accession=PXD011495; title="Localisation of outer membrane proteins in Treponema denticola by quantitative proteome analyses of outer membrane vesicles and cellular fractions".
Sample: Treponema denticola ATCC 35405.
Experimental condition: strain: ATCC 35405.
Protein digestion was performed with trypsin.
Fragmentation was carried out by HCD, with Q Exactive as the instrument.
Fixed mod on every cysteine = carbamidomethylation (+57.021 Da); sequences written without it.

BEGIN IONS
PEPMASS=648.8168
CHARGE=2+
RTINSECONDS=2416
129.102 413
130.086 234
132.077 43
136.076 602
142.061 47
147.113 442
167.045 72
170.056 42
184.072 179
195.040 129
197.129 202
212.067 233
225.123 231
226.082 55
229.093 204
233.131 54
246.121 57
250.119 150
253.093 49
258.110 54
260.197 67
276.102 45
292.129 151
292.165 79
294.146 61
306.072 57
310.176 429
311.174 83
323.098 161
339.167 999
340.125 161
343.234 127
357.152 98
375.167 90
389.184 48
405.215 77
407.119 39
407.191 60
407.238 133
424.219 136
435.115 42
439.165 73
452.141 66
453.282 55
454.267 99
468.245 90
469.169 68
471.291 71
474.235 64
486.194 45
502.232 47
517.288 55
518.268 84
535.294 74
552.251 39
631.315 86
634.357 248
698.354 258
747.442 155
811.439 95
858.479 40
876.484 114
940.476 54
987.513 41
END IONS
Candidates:
1) NNQEIYQM[Oxidation]IK, 99%
Matched intensity: 47%
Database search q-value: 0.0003
Source protein: Tryptophanase (tnaA, Q73R41)
Protein positions: 272-281
Taxon: Treponema denticola
Observed mass: 1295.619 Da
Fragment annotation: 129.102: y1-H2O, 130.086: y1-NH3, 136.076: imm Y, 147.113: y1, 212.067: b2-NH3, 229.093: b2, 260.197: y2, 340.125: b3-NH3, 343.234: y3-CH4SO, 357.152: b3, 389.184: internal-QM[Oxidation]I, 405.215: internal-IYQ, 439.165: internal-YQM[Oxidation], 469.169: b4-NH3, 471.291: y4-CH4SO, 486.194: b4, 518.268: y4-NH3, 535.294: y4, 552.251: internal-IYQM[Oxidation], 634.357: y5-CH4SO, 698.354: y5, 747.442: y6-CH4SO, 811.439: y6, 876.484: y7-CH4SO, 940.476: y7